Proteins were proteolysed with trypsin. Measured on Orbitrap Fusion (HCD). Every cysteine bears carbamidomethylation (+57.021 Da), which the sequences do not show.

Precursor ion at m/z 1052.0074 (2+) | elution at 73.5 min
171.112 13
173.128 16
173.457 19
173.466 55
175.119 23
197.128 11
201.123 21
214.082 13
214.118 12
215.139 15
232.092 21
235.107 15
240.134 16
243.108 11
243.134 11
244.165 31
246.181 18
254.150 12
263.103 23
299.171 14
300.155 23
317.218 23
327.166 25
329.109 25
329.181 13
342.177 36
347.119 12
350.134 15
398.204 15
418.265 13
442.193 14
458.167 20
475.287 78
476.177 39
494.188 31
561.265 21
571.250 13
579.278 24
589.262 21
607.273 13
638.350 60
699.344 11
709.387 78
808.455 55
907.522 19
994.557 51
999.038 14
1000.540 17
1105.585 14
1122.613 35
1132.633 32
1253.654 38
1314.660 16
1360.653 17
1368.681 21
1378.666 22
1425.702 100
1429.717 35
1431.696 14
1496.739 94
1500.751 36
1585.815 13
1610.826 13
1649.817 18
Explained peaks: 246.181 is y2 | 317.218 is y3 | 418.265 is y4 | 475.287 is y5 | 638.350 is y6 | 709.387 is y7 | 808.455 is y8 | 907.522 is y9 | 994.557 is y10 | 1122.613 is y11 | 1253.654 is y12 | 1368.681 is y13 | 1425.702 is y14 | 1496.739 is y15 | 263.103 is b2 | 350.134 is b3 | 494.188 is b5 | 607.273 is b6 | 1105.585 is y11-NH3 | 476.177 is b5-H2O | 589.262 is b6-H2O | 235.107 is a2 | 579.278 is a6 | 171.112 is VA internal | 173.128 is SI-CO internal | 201.123 is SI internal | 214.082 is SGS-H2O internal | 232.092 is SGS internal | 329.181 is GSIA internal | 347.119 is DSGS internal
Call: FDSGSIAGDMQSVVAYGTAVK
Match probability: 99%
PTMs: none
Chemical formula: C91H143N23O32S
Calculated monoisotopic mass: 2101.9990 Da
Precursor mass error: +0.6 ppm
Intensity explained: 59%
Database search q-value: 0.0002
Observed mass: 2102.000 Da